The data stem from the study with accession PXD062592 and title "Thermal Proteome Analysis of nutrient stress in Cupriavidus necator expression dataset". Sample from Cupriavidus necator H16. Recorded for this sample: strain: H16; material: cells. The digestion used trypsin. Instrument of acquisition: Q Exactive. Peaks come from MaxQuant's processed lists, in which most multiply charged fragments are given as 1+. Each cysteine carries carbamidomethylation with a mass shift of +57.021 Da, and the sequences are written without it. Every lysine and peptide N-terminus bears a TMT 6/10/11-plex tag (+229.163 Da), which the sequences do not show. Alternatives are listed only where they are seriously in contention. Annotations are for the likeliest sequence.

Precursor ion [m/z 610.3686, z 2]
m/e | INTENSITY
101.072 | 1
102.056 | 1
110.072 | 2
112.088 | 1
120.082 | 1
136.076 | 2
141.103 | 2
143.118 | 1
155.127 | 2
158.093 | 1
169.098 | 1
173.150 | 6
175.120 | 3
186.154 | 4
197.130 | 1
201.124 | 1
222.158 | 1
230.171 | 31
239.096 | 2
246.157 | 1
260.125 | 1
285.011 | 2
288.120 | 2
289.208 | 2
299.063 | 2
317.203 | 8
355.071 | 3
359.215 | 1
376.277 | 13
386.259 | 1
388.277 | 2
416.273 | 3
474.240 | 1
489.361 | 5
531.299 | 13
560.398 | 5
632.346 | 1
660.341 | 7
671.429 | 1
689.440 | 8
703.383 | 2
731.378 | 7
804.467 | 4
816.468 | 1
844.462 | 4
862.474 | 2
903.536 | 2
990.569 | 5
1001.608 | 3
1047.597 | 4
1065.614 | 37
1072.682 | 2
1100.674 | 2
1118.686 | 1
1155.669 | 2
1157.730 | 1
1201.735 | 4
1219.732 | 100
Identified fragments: 102.056: imm E, 230.171: tag ion, 289.208: a1, 317.203: b1, 376.277: y1, 388.277: a2, 416.273: b2, 489.361: y2, 531.299: b3, 560.398: y3, 632.346: a4, 660.341: b4, 671.429: y4-H2O, 689.440: y4, 703.383: a5, 731.378: b5, 804.467: y5, 816.468: a6, 844.462: b6, 903.536: y6, 1219.732: prec
What it could be:
  SVDEALK (confidence 0.99)
Mods: only the fixed ones
Molecular formula: C48[13C]8H96N10[15N]2O17
Calculated monoisotopic mass: 1218.7225 Da
Matched intensity: 67%
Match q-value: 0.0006
Protein match: Succinate--CoA ligase [ADP-forming] subunit beta (sucC, Q0KE75)
Location: 27-33
Protein's organism: Cupriavidus necator
Specificity: one end was not made by the enzyme